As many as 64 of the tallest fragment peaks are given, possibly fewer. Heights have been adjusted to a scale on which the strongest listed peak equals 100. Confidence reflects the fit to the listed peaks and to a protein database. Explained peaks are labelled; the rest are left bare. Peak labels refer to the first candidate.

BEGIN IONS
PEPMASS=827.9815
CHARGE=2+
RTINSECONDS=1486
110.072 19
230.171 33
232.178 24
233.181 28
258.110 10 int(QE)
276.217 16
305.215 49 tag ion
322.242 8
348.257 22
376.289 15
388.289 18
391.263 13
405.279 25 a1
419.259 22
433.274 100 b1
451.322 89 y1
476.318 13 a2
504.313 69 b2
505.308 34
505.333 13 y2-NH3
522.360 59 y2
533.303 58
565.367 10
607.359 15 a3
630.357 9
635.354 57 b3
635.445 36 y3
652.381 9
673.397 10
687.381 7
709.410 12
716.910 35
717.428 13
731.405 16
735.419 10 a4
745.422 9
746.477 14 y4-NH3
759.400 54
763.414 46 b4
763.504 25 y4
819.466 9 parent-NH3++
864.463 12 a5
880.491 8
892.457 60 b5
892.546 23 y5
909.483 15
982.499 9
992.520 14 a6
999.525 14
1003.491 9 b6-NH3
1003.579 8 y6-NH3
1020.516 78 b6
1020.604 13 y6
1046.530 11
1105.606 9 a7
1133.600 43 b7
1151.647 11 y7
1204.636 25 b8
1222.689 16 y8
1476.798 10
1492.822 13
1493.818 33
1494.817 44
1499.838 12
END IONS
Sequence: (+304.21)-QAMQEQLAK(+304.21)
Confidence in the match: 0.99
Modifications: a TMTpro tag on the N-terminus and a TMTpro tag on K9
Chemical formula: C59[13C]14H125N15[15N]4O21S
Precursor error: +7.0 ppm
Backbone bonds with an ion: 8 of 8
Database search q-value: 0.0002
Source protein: U3 small nucleolar RNA-associated protein 14 homolog A (Utp14a, Q640M1)
Observed mass: 1653.948 Da
Order taken from the database: none

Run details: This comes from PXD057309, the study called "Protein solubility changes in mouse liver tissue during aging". The sample was obtained from Mus musculus. The sample: run type: fraction series; material: liver; fraction: 40. Enzyme used for proteolysis: trypsin. The spectra come from Orbitrap Exploris 480, and fragmentation was by HCD.